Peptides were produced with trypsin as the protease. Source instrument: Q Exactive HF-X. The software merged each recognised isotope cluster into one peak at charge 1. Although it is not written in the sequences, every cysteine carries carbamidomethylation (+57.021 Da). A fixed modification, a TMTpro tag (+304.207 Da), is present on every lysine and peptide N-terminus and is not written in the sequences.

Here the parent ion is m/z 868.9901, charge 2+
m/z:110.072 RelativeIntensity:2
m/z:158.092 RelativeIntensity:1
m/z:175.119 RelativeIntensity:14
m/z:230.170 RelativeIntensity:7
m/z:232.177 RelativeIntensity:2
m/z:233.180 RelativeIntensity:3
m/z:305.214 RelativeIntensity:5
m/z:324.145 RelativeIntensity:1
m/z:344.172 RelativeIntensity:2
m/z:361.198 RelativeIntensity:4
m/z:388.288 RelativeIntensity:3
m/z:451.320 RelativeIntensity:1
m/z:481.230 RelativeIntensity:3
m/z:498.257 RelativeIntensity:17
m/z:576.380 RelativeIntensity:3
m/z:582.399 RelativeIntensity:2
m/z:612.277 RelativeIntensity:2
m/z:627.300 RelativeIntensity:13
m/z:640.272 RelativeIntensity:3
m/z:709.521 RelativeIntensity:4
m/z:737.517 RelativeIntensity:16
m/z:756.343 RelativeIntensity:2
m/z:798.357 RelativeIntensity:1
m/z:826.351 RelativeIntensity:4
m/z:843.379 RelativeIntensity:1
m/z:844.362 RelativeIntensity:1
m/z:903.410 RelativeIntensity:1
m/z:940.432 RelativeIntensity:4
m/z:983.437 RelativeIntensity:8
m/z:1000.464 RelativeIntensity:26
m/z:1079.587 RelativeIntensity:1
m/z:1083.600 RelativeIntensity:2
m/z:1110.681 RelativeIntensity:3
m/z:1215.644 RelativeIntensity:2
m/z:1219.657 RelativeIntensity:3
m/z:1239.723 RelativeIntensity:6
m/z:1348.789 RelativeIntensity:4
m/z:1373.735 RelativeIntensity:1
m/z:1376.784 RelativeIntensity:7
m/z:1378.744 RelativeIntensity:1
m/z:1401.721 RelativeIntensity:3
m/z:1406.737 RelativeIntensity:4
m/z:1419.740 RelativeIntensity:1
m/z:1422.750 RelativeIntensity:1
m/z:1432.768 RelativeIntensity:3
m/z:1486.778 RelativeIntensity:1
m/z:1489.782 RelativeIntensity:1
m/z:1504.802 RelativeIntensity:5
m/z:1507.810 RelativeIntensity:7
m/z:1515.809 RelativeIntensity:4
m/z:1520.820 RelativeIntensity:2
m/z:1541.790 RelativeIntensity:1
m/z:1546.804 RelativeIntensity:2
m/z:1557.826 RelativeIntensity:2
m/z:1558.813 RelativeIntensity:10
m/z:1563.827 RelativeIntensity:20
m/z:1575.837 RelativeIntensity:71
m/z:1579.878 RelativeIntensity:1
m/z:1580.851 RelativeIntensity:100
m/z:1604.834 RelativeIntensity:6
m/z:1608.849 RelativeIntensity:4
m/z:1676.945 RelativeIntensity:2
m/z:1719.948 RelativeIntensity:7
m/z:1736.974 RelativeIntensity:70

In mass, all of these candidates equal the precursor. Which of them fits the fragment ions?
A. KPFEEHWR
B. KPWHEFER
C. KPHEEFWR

It's A: KPFEEHWR. b and y ion matches: 11 for A, 4 for B and 6 for C.

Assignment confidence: 99%
Labelled peaks: [(110.07, "Imm-H"), (158.09, "y1-NH3"), (175.12, "y1"), (305.21, "cleaved tag"), (344.17, "y2-NH3"), (361.20, "y2"), (481.23, "y3-NH3"), (498.26, "y3"), (627.30, "y4"), (640.27, "internal PFEEH"), (709.52, "a1"), (737.52, "b1"), (756.34, "y5"), (826.35, "internal PFEEHW"), (903.41, "y6"), (983.44, "y7-NH3"), (1000.46, "y7"), (1110.68, "b4"), (1239.72, "b5"), (1348.79, "a6"), (1376.78, "b6"), (1736.97, "precursor")]